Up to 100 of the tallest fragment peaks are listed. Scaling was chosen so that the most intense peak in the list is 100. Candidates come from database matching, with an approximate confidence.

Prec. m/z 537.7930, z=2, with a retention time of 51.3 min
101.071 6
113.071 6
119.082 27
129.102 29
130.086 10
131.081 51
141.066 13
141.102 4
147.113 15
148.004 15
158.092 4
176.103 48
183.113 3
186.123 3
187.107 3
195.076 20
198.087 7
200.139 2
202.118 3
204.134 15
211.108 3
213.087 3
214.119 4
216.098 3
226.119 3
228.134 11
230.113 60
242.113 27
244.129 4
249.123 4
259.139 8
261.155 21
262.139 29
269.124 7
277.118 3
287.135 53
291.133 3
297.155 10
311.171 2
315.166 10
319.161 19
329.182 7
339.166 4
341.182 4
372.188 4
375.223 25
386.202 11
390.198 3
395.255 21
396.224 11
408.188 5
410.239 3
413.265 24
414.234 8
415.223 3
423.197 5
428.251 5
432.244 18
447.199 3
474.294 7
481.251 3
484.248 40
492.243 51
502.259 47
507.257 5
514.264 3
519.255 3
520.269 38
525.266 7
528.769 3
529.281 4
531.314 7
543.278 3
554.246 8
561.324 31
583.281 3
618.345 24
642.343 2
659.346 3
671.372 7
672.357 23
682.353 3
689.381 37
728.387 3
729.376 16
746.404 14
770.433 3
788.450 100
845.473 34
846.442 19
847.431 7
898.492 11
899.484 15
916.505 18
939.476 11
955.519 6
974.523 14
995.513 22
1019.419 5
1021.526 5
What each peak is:
imm Q	101.071
y1-H2O	129.102
y1-NH3	130.086
a1	131.081
y1	147.113
y2-H2O	244.129
a2	259.139
y2	262.139
b2-H2O	269.124
b2	287.135
internal VQS-H2O	297.155
internal VQS	315.166
y3	375.223
b3	386.202
internal VQSV	414.234
internal QSVI	428.251
y4	474.294
b4	514.264
parent-NH3 2+	529.281
y5	561.324
b5-H2O	583.281
y6-H2O	671.372
y6-NH3	672.357
b6-H2O	682.353
y6	689.381
y7-H2O	770.433
y7	788.450
y8-H2O	898.492
y8-NH3	899.484
y8	916.505
Proposed peptides: {"[Carbamidomethyl]-TQVQSVIDK": "85%"}
Chemical formula: C45H79N13O17
Calculated monoisotopic mass: 1073.5717 Da
Bond coverage: 8 of 8
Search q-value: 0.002
Protein: Apolipoprotein A-I (Apoa1, Q00623)
Position in protein: 248-256
Species: Mus musculus
Observed mass: 1073.571 Da
Residues whose order the peaks leave open: none

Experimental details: The sample was taken from Mus musculus. The digesting enzyme was trypsin. The mass spectrometer was Q Exactive.